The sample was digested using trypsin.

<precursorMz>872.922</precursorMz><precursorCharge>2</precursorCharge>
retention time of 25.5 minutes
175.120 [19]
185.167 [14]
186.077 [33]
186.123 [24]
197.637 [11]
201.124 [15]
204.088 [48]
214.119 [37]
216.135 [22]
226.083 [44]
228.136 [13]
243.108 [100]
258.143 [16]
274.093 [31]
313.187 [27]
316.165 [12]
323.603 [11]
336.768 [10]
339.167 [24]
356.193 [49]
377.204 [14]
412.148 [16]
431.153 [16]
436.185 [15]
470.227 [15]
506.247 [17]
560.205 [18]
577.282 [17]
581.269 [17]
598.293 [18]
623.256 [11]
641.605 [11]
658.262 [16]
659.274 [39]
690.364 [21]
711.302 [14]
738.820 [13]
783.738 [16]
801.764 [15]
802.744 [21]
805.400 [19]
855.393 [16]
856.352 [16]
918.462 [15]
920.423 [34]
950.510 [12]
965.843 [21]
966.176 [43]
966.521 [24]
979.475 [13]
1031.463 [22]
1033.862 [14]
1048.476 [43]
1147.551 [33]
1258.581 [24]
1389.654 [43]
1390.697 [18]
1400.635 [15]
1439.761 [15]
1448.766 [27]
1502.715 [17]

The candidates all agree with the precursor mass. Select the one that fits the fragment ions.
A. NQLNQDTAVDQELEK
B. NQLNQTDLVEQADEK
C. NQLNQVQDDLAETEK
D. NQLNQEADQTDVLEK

C. Tally of matched b and y ions: 7 for A, 7 for B, 14 for C and 7 for D.

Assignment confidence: 99%
Explained peaks: 226.083 b2-NH3+ | 228.136 internal LN | 243.108 b2+ | 258.143 y2-H2O+ | 339.167 b3-NH3+ | 356.193 b3+ | 377.204 y3+ | 470.227 b4+ | 506.247 y4+ | 577.282 y5+ | 581.269 b5-NH3+ | 598.293 b5+ | 690.364 y6+ | 805.400 y7+ | 920.423 y8+ | 1031.463 y9-NH3+ | 1048.476 y9+ | 1147.551 y10+ | 1258.581 y11-NH3+ | 1389.654 y12+ | 1502.715 y13+